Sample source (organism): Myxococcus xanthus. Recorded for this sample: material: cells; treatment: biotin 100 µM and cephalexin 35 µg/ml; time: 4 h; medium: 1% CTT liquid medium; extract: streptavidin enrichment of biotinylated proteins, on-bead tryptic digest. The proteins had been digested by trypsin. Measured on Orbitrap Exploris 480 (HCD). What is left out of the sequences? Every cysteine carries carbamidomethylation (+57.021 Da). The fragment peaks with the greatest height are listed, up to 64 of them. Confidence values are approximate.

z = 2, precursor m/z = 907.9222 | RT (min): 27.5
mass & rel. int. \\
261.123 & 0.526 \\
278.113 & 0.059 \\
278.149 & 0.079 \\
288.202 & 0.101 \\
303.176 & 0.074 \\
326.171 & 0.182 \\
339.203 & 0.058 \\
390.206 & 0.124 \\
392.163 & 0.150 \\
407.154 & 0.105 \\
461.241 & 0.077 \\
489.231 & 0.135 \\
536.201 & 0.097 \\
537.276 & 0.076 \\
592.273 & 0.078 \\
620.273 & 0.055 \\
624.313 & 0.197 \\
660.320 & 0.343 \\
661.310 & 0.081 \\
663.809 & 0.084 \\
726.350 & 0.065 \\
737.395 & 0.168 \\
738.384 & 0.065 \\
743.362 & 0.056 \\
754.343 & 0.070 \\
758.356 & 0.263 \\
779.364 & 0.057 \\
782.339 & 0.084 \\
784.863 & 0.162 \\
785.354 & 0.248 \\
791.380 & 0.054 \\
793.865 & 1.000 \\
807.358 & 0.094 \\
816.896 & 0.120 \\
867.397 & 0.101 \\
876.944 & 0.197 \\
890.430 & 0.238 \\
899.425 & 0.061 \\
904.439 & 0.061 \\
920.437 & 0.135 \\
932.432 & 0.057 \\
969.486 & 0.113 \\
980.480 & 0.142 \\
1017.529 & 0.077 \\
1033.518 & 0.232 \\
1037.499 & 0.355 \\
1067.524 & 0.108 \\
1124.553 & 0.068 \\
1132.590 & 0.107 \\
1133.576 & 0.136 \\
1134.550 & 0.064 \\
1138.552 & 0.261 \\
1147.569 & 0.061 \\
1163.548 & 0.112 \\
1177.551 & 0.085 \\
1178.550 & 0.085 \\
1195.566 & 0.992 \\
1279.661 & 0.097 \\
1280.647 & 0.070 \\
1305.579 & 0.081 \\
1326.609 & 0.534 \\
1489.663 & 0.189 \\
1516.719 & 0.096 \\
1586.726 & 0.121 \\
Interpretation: DLPYMGTGNELSFSAGR (0.99)
Mods: none | Formula: C78H119N21O27S | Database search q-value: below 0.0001
Identified fragments: 303.18 (y3), 390.21 (y4), 537.28 (y5), 624.31 (y6), 737.40 (y7), 980.48 (y9), 1037.50 (y10), 1138.55 (y11), 1195.57 (y12), 1326.61 (y13), 663.81 (y13(2+)), 1489.66 (y14), 1586.73 (y15), 793.87 (y15(2+)), 326.17 (b3), 489.23 (b4), 620.27 (b5), 1177.55 (y12-H2O), 1178.55 (y12-NH3), 784.86 (y15-H2O(2+)), 785.35 (y15-NH3(2+)), 461.24 (a4), 261.12 (PY internal), 392.16 (PYM internal)
Probable co-eluting peptide: YGGEEFVIIM(ox)PETDAK [z=2] - 278.11 (b3), 407.15 (b4), 536.20 (b5), 660.32 (y6), 782.34 (b7), 807.36 (y7), 920.44 (y8), 1033.52 (y9), 1132.59 (y10), 1279.66 (y11)